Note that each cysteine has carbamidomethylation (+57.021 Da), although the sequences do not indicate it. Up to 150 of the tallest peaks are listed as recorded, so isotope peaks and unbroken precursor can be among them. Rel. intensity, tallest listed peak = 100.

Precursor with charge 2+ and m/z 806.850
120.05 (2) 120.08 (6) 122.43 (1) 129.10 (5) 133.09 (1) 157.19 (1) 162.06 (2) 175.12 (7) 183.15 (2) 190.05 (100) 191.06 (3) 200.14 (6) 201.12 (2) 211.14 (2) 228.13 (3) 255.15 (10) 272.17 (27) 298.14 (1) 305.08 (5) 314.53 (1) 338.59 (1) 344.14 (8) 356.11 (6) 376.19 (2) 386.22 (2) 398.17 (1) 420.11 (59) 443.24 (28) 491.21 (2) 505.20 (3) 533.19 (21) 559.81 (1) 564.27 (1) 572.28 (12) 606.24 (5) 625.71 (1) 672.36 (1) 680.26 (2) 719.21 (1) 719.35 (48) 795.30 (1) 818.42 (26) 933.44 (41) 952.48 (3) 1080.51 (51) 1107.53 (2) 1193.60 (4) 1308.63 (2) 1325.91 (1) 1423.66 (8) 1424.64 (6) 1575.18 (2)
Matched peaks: 175.12 y1, 272.17 y2, 386.22 y3, 443.24 y4, 572.28 y5, 719.35 y6, 818.42 y7, 933.44 y8, 1080.51 y9, 1193.60 y10, 1308.63 y11, 1423.66 y12, 190.05 b1, 305.08 b2, 420.11 b3, 533.19 b4, 680.26 b5, 255.15 y2-NH3, 356.11 b3-CH4SO, 162.06 a1, 505.20 a4, 344.14 internal DDL, 376.19 internal DLF, 398.17 internal EGNP, 491.21 internal DDLF, 120.08 immonium F, 191.06 b1 M+1
Ranking: {"(+42.01)-M(+15.99)DDLFDVFEGNPR": "very strong"}
PTMs: acetylation on the N-terminus and oxidation on M1 | Calculated monoisotopic mass: 1611.6875 Da | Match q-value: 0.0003 | Precursor neutral mass: 1611.685 Da | Order not fixed by the main ion series: none

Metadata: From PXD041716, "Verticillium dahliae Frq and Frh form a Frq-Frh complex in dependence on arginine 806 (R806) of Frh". The biological source of the sample is Verticillium dahliae JR2. Conditions of this sample: strain: JR2; material: mycelium; medium: simulated xylem medium; time: 2 days; extract: GFP pull-down eluate. Digestion of the proteins employed trypsin. Analysis was carried out on Q Exactive HF. Fragment m/z values are singly charged equivalents where a charge could be assigned, and as recorded otherwise.